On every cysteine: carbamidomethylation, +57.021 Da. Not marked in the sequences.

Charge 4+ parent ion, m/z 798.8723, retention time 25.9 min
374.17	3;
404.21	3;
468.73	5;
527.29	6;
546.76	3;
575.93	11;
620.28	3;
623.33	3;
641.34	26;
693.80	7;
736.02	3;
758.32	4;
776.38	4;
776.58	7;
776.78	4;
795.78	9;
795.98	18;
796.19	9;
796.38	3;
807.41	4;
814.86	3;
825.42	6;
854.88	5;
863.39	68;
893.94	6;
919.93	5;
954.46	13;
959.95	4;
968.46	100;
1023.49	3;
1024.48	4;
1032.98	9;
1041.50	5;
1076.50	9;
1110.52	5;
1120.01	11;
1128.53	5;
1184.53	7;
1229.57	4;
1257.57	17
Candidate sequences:
* ERLQNPSESSEPIPLESREEYMNGMNR, very likely
Molecular formula: C131H210N40O49S2; Intensity explained: 84%; Bond coverage: 12 of 26; Protein: Alpha-S1-casein (CSN1S1, P47710); Protein's organism: Homo sapiens; Order taken from the database: E1-Q4, P6-S7, S17-R27
Interpreted peaks:
404.21: b7-H2O²⁺
468.73: b8-H2O²⁺
527.29: b4
575.93: y14³⁺
620.28: b11-H2O²⁺
623.33: b5-H2O
641.34: b5
693.80: y11²⁺
758.32: y12²⁺
807.41: b7-H2O
814.86: y13²⁺
825.42: b7
854.88: y14-NH3²⁺
863.39: y14²⁺
919.93: y15²⁺
954.46: b8
959.95: y16-NH3²⁺
968.46: y16²⁺
1023.49: b9-H2O
1024.48: b9-NH3
1032.98: y17²⁺
1041.50: b9
1076.50: y18²⁺
1110.52: b10-H2O
1120.01: y19²⁺
1128.53: b10
1184.53: y20²⁺
1229.57: a11
1257.57: b11

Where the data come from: Source species: Homo sapiens. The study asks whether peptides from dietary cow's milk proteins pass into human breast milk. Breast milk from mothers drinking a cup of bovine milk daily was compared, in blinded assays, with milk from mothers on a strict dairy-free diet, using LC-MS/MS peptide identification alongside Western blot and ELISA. Experimental condition: material: breast milk. Peptides were fragmented with HCD.